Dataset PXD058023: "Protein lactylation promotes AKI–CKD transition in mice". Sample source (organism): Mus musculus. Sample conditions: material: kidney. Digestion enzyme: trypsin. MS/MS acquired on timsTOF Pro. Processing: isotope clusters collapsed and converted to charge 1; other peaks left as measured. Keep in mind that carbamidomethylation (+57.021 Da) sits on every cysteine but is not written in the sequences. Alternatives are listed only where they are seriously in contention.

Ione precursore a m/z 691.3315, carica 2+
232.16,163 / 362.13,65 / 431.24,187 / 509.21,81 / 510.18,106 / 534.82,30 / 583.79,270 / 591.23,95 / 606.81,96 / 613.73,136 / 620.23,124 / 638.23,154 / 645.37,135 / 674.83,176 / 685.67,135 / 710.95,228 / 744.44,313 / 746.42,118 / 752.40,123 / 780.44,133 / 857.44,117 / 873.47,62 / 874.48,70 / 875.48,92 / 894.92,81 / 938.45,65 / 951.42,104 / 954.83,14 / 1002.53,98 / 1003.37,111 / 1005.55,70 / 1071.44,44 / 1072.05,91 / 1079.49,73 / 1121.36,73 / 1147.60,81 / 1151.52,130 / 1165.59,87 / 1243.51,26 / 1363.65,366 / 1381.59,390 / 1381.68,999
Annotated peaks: 431.24: y4+; 645.37: y5+ +K(+86.04); 744.44: y6+ +V; 873.47: y7+ +E; 1002.53: y8+ +E; 1165.59: y9+ +Y; 638.23: b5+; 951.42: b7+ +VK(+86.04); 1079.49: b8+ +Q; 362.13: b3-H2O+; 620.23: b5-H2O+
Putative peptide: DTYEEVK(+86.04)QAGR
Probability: 0.90
Modifications: hydroxyisobutyrylation on K7; Theoretical neutral mass: 1380.6521 Da; Mass error: -2.7 ppm; Share of listed intensity explained: 23%; Bond coverage: 7 of 10; Observed mass: 1380.648 Da